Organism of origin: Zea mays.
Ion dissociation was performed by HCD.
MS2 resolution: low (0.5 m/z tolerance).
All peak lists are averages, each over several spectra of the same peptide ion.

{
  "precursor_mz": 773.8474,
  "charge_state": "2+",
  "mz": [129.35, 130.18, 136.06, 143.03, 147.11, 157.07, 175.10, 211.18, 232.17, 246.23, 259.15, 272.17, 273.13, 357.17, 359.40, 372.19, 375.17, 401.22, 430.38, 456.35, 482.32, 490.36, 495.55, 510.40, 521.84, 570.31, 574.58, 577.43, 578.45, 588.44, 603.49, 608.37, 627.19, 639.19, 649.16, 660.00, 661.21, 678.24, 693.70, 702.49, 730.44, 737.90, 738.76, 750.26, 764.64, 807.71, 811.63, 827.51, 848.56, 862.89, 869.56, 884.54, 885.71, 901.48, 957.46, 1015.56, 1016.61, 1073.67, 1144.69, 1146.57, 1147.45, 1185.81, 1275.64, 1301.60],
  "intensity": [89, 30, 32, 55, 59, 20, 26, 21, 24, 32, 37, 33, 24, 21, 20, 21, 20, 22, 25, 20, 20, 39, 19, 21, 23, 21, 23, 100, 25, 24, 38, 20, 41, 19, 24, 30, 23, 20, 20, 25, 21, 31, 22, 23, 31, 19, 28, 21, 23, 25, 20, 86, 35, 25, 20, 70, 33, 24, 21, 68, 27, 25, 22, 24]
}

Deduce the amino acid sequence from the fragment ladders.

The precursor, m/z 773.8474 with charge state 2+, has neutral mass 1545.680 Da.

Reading from the C-terminal end, the y series starts at water plus a proton (19.018):
y1 147.11: +128.09 = K/Q
y2 246.23: +99.12 = V
y3 375.17: +128.94 = E
y4 490.36: +115.19 = D
y5 603.49: +113.13 = L/I
y7 827.51: +224.02 = maybe H + S; order not shown
y8 884.54: +57.03 = G
y9 1015.56: +131.02 = M
y10 1146.57: +131.01 = M
y11 1275.64: +129.07 = E
Gap from the last y ion to MH+: 271.05 = maybe D + R; order not shown

In the b series, reading runs from the N-terminus and begins at a proton (1.007):
b2 143.03: +142.02 = maybe A + A
b3 272.17: +129.14 = E
b4 401.22: +129.05 = E
b 1301.60: +900.38 = a gap (residues unknown)
From the end of the b ladder to the whole peptide (MH+, less water): 227.08 = maybe A + R, or K/Q + V, or L/I + N; order not shown

Result: [142.02 Da]EEMMG[224.02 Da]LDEV(K/Q), incomplete where a mass is shown. L stands for leucine or isoleucine, which have the same mass.

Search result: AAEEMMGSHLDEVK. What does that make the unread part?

- AA: calculated 142.074, observed 142.02
- SH: calculated 224.091, observed 224.02
Peptide mass: 1545.680 Da (calculated).

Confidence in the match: confident
Annotated peaks: b2 = 143.03 | y1 = 147.11 | y2 = 246.23 | b3 = 272.17 | y3-H2O = 357.17 | y3 = 375.17 | b4 = 401.22 | y4 = 490.36 | y5 = 603.49 | p-H2O^2 = 764.64 | y7 = 827.51 | y8 = 884.54 | y8+i = 885.71 | y9 = 1015.56 | y9+i = 1016.61 | y10 = 1146.57 | y10+i = 1147.45 | y11 = 1275.64 | b12 = 1301.60